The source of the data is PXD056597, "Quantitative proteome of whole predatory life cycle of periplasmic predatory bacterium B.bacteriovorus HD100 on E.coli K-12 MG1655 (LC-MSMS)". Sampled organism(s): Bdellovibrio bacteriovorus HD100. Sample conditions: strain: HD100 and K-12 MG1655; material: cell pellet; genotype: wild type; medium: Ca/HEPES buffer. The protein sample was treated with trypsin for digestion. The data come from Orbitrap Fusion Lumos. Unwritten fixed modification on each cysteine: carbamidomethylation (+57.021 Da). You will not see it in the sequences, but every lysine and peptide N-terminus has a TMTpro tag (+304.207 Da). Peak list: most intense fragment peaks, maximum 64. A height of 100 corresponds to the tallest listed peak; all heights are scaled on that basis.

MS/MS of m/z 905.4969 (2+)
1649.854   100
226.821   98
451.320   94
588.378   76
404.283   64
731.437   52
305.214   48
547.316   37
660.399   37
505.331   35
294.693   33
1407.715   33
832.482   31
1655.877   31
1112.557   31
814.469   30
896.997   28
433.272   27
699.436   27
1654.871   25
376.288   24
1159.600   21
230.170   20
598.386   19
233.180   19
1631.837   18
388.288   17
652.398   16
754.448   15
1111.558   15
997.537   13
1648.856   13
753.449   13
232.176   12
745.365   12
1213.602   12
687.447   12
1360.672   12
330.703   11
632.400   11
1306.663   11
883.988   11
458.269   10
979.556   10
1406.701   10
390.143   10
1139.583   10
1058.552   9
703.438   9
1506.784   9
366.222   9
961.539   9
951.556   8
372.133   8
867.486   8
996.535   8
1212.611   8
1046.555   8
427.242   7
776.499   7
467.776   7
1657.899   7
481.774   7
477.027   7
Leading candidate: VTFTNEDTFK
Match confidence: confident, 99%
Modifications: only the fixed ones; Elemental formula: C70[13C]14H130N14[15N]4O25; Calculated monoisotopic mass: 1808.9806 Da; Precursor mass error: -0.7 ppm; Backbone bonds with an ion: 9 of 9; From protein: Prolyl oligopeptidase family protein (Bd3466, Q6MHS4); Residues: 369-378; Species: Bdellovibrio bacteriovorus; Neutral mass: 1808.979 Da; Order not shown by the fragments: none
Labelled peaks:
  451.320 y(1)
  404.283 b(1)
  305.214 whole tag
  505.331 b(2)
  814.469 y(4)
  896.997 precursor-NH3²⁺
  699.436 y(3)
  376.288 a(1)
  598.386 y(2)
  652.398 b(3)
  1111.558 b(7)
  753.449 b(4)
  1406.701 y(9)
  867.486 b(5)
  996.535 b(6)
  1212.611 b(8)
Probable co-eluting peptide: QNLATFCQTWDDENVHK (3+), giving b(2) 547.316, y(2) 588.378, b(3) 660.399, y(3) 687.447, b(4) 731.437, b(5) 832.482, b(6) 979.556, b(7) 1139.583